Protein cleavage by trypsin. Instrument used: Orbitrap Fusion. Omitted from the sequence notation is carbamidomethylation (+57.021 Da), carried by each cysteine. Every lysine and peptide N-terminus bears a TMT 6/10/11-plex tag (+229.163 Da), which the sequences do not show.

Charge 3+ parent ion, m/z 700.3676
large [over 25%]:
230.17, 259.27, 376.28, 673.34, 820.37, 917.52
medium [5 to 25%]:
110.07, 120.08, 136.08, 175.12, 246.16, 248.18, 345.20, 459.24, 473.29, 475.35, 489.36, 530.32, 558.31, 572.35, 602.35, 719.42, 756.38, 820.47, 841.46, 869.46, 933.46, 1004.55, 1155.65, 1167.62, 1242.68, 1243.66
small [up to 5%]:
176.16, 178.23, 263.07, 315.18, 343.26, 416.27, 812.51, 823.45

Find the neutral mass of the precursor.
(m/z − 1.00728) × 3 = 2098.081 Da.

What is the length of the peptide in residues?
16 residues in total.

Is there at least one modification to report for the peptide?
Yes. Modification entry: oxidation on M5.

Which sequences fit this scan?
1) NNVDM[Oxidation]IYSPTFVVQAR, probability 0.99

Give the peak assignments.
120.08 immonium F; 136.08 immonium Y; 175.12 y1; 230.17 cleaved tag; 246.16 y2; 473.29 y4; 572.35 y5; 719.42 y6; 820.47 y7; 917.52 y8; 1004.55 y9; 1167.62 y10